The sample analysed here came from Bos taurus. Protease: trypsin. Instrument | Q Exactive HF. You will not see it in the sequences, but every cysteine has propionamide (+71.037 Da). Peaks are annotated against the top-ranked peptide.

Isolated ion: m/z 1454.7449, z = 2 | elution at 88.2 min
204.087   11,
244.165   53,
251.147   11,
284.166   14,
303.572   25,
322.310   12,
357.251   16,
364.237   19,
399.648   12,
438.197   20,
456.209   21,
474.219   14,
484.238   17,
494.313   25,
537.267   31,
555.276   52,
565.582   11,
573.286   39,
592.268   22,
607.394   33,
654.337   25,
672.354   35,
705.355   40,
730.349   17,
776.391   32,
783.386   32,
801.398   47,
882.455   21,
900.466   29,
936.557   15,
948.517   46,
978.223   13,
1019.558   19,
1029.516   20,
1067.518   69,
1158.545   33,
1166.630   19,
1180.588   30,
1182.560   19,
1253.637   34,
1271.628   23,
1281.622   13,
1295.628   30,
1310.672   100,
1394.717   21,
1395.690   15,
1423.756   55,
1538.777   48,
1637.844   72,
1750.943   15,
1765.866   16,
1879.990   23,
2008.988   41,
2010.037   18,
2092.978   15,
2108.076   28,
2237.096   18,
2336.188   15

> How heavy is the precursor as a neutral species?
Take the m/z, subtract 1.00728, multiply what remains by 2, and you get 2907.475 Da.

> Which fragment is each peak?
244.165 (y2), 357.251 (y3), 364.237 (int IHI), 456.209 (b5-H2O), 474.219 (b5), 494.313 (y4), 555.276 (b6-H2O), 573.286 (b6), 592.268 (int PEDIH), 607.394 (y5), 654.337 (b7-H2O), 672.354 (b7), 705.355 (int PEDIHI), 783.386 (b8-H2O), 801.398 (b8), 882.455 (b9-H2O), 900.466 (b9), 948.517 (y8), 1019.558 (y9), 1029.516 (b10), 1158.545 (b11), 1166.630 (y10), 1253.637 (y11), 1271.628 (b12), 1310.672 (y12), 1423.756 (y13), 1538.777 (y14), 1637.844 (y15), 1750.943 (y16), 1879.990 (y17), 2008.988 (y18), 2108.076 (y19), 2237.096 (y20), 2336.188 (y21)

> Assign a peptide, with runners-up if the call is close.
AAETTVVEVEEIVDIGSFAPEDIHIPK, 99%

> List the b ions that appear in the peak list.
b5, b6, b7, b8, b9, b10, b11 and b12.

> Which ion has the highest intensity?
The peak at m/z 1310.672 is y12: the last 12 residues (GSFAPEDIHIPK), charge 1+.

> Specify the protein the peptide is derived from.
Succinyl-CoA:3-ketoacid-coenzyme A transferase (OXCT1, A0A3Q1LIX4), residues 237 to 263.

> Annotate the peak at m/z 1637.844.
m/z 1637.844: y15, the last 15 residues (VDIGSFAPEDIHIPK), charge 1+.